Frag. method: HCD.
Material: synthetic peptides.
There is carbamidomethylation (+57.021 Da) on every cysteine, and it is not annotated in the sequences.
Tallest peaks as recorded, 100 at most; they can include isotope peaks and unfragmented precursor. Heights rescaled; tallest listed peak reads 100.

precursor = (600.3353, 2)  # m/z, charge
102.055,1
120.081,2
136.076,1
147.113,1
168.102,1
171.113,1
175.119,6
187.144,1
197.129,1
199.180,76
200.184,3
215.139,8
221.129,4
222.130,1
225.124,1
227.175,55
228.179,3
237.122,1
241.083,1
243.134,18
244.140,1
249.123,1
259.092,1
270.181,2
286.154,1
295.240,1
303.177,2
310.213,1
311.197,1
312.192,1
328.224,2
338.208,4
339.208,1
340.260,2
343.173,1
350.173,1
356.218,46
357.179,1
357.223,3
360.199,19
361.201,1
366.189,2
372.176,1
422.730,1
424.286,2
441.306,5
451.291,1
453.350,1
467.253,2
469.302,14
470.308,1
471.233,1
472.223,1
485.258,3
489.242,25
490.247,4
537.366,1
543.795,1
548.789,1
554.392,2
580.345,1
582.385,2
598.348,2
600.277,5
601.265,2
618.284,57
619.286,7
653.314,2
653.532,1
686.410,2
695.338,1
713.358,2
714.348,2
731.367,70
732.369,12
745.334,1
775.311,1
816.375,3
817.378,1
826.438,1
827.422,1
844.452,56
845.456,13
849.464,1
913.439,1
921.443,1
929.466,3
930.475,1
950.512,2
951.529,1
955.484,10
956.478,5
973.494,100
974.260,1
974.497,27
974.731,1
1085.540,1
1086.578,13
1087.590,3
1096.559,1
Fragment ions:
m/z 175.119: y1 +R
m/z 303.177: y2 +Q
m/z 360.199: y3 +G
m/z 489.242: y4 +E
m/z 618.284: y5 +E
m/z 731.367: y6 +L
m/z 366.189: y6++
m/z 844.452: y7 +L
m/z 422.730: y7++
m/z 973.494: y8 +E
m/z 1086.578: y9 +L
m/z 543.795: y9++
m/z 227.175: b2 +LL
m/z 356.218: b3 +E
m/z 469.302: b4 +L
m/z 582.385: b5 +L
m/z 286.154: y2-NH3
m/z 343.173: y3-NH3
m/z 471.233: y4-H2O
m/z 713.358: y6-H2O
m/z 714.348: y6-NH3
m/z 357.179: y6-H2O++
m/z 826.438: y7-H2O
m/z 827.422: y7-NH3
m/z 955.484: y8-H2O
m/z 338.208: b3-H2O
m/z 451.291: b4-H2O
m/z 199.180: a2
m/z 328.224: a3
m/z 441.306: a4
m/z 554.392: a5
m/z 215.139: int(LE-CO)
m/z 225.124: int(LE-H2O)
m/z 241.083: int(EE-H2O)
m/z 243.134: int(LE)
m/z 259.092: int(EE)
m/z 372.176: int(LEE)
m/z 485.258: int(ELLE)
m/z 102.055: imm E
m/z 200.184: a2 M+1
m/z 228.179: b2 M+1
m/z 244.140: int(LE) M+1
m/z 339.208: b3-H2O M+1
m/z 357.223: b3 M+1
m/z 361.201: y3 M+1
m/z 470.308: b4 M+1
m/z 490.247: y4 M+1
m/z 619.286: y5 M+1
m/z 732.369: y6 M+1
m/z 845.456: y7 M+1
m/z 974.497: y8 M+1
m/z 1087.590: y9 M+1
Interpretation: LLELLEEGQR (prob. 99%)
Formula: C52H90N14O18
Calculated monoisotopic mass: 1198.6558 Da
Error: +0.2 ppm
Intensity explained: 91%
Order not fixed by the main ion series: none